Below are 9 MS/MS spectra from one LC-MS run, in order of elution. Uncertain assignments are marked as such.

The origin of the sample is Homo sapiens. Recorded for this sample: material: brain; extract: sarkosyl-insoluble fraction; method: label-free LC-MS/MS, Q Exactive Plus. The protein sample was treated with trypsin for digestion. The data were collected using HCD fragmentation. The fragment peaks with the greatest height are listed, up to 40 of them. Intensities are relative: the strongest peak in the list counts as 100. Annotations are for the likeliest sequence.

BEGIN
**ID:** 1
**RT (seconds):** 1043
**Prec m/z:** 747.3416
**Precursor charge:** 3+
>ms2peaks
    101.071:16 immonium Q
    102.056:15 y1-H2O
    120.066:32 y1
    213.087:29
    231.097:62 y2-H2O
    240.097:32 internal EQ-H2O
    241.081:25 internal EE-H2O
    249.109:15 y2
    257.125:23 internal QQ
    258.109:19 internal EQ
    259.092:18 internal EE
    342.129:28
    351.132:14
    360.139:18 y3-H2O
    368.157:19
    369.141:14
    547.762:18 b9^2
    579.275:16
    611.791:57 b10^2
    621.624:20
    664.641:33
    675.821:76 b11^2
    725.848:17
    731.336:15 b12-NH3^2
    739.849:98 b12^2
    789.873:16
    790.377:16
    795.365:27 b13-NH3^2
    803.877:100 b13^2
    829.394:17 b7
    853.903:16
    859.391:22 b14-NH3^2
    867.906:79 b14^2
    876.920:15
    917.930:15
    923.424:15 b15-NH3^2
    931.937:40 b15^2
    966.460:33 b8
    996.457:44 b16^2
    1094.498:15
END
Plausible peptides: {"RAAC(+57.02)EQLHQQQQQQQEET": 0.99}
Protein match: Transcriptional activator protein Pur-alpha (PURA, Q00577)
Cleavage: one end was not made by the enzyme
Order taken from the database: R1-L7

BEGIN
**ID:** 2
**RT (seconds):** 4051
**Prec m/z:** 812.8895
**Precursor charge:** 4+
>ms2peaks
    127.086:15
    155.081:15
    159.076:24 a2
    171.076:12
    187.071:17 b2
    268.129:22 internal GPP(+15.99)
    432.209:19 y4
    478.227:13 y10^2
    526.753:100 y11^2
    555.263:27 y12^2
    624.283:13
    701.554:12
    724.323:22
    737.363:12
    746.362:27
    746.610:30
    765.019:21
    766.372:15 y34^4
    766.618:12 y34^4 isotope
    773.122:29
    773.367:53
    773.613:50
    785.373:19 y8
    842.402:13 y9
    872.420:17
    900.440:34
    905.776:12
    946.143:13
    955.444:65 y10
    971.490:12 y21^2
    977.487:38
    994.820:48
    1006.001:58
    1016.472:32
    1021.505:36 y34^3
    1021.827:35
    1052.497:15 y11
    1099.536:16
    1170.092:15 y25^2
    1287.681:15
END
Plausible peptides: {"GEPGGP(+15.99)GADGVPGKDGPRGPTGPIGPP(+15.99)GPAGQP(+15.99)GDK": 0.15, "GEP(+15.99)GGPGADGVPGKDGPRGPTGPIGPP(+15.99)GPAGQP(+15.99)GDK": 0.15, "something unlisted": 0.70}
The fragments leave the site open.

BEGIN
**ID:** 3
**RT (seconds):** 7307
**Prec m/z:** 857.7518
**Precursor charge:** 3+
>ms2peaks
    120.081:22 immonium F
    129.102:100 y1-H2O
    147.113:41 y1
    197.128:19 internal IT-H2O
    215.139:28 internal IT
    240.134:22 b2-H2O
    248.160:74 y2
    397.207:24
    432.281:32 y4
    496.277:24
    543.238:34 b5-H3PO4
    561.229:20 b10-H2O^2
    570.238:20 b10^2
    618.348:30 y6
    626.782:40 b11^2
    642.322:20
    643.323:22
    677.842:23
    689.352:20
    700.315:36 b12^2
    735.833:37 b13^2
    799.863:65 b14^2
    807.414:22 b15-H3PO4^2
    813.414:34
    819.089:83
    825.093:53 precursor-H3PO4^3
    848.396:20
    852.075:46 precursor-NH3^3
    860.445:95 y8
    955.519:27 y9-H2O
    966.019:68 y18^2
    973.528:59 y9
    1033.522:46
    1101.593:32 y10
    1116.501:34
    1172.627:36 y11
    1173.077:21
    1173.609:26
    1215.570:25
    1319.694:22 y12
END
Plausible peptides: {"KEESS(+79.97)PSRSALFAQLNQGEAITK": 0.80, "KEES(+79.97)SPSRSALFAQLNQGEAITK": 0.15}
The fragments leave the site open.
Protein match: Adenylyl cyclase-associated protein 2 (CAP2, P40123)

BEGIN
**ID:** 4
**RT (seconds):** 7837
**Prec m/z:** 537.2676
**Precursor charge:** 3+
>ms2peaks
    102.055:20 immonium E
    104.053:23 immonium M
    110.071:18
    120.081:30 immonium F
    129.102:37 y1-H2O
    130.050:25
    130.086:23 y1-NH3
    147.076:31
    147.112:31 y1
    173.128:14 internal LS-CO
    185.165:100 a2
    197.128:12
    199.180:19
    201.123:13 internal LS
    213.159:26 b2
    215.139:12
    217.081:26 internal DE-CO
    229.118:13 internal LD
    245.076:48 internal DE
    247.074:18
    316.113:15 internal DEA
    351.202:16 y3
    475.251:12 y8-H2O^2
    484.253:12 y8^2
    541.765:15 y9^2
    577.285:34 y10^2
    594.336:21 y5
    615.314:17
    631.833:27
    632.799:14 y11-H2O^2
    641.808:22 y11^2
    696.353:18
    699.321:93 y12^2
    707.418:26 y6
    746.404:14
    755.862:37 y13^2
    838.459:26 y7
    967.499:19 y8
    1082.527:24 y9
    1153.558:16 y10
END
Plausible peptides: {"VLDEADEMLSRGFK": 0.99}
Cleavage: one end was not made by the enzyme
Order taken from the database: S10-R11, G12-F13

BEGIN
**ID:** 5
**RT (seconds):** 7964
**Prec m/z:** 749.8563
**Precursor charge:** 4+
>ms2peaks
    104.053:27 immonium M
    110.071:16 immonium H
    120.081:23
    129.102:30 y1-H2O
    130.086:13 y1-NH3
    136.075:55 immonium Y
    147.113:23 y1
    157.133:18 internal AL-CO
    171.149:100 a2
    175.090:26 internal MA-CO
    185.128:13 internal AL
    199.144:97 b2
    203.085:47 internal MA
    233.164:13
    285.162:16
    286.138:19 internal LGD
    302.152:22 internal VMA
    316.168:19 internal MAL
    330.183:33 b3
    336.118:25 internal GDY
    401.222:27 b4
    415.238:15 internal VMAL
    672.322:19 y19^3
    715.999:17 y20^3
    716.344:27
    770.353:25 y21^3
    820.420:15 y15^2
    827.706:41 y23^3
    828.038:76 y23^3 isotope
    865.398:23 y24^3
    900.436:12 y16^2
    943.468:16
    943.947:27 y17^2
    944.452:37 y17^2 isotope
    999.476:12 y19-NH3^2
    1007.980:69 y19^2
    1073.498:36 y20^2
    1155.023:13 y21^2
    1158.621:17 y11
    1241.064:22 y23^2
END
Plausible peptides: {"VVMALGDYMGASC(+57.02)HAC(+57.02)IGGTNVRAEVQK picked at isotope +2": 0.90}
Protein match: Eukaryotic initiation factor 4A-I (EIF4A1, P60842)
Order taken from the database: G6-D7, G10-A11, H14-I17, G18-Q27

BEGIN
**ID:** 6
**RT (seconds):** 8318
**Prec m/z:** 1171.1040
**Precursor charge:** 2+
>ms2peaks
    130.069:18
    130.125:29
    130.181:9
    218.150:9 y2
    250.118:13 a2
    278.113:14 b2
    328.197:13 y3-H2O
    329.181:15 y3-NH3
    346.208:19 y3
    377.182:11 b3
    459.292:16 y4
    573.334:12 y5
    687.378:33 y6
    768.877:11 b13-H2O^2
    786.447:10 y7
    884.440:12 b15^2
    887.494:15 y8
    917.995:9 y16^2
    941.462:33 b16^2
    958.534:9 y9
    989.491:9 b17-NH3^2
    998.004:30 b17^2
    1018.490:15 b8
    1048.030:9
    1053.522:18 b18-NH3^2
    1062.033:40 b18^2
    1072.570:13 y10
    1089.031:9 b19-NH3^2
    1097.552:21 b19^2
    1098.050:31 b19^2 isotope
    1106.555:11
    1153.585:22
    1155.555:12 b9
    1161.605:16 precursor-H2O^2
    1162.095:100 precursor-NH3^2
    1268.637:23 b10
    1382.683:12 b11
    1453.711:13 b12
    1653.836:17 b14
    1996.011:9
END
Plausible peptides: {"NYVEELNRHLNATVNNLQAK picked at isotope +1": 0.99}
Protein match: Protein RUFY3 (RUFY3, Q7L099)
Order taken from the database: N1-Y2, E5-R8

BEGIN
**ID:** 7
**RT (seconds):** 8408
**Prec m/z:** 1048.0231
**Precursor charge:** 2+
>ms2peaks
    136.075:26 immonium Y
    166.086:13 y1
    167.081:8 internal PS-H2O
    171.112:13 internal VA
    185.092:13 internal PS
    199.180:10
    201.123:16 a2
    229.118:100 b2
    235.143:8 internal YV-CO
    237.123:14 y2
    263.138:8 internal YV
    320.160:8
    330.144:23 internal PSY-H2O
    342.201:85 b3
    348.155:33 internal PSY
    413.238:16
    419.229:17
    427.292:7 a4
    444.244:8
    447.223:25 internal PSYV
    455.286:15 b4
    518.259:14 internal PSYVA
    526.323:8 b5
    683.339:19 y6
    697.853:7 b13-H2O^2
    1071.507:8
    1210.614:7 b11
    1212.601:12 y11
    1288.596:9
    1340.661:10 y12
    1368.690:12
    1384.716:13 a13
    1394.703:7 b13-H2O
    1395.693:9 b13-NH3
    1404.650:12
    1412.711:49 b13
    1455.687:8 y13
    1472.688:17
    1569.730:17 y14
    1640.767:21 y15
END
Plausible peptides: {"VEIIANDQGNRTTPSYVAF": 0.80, "VEILANDQGNRTTPSYVAF": 0.20}
The I/L forms fit the peaks equally well.

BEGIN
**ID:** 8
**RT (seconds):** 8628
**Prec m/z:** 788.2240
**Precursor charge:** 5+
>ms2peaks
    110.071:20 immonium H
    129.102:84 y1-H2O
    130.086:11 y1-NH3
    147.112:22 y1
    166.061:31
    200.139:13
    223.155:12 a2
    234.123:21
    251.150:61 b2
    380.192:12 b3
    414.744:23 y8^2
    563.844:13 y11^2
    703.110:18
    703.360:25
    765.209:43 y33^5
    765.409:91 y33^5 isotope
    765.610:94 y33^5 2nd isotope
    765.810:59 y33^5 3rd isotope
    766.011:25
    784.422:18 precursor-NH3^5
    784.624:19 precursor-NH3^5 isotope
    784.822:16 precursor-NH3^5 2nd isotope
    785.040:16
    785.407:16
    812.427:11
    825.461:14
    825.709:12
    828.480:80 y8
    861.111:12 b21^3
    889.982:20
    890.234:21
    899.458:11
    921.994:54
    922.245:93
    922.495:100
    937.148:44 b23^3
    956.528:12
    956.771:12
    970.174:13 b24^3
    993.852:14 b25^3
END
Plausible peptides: {"IHEEEVRELQEQLARQQVHVELDVAKPDLTAALK picked at isotope +2": 0.50, "something unlisted": 0.50}

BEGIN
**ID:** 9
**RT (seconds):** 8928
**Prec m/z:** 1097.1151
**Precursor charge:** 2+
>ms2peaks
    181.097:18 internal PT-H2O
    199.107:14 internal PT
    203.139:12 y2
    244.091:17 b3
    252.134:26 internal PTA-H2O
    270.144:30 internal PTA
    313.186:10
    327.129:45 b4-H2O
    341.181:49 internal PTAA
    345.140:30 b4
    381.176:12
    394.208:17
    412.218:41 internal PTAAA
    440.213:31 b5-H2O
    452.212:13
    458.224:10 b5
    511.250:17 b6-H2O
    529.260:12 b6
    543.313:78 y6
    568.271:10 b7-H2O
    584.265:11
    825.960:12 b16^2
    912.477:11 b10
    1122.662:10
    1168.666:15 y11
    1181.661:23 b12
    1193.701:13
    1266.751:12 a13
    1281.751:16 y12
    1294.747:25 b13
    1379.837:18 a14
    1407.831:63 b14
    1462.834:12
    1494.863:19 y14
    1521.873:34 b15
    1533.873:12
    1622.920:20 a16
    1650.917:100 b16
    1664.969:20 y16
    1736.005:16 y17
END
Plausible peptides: {"DAGTIAGLNVLRIINEPTAAAI": 0.99}
Protein match: Heat shock cognate 71 kDa protein (HSPA8, P11142)
Cleavage: one end was not made by the enzyme
Order taken from the database: D1-G3, G7-L8, N9-V10, P17-A20, A21-I22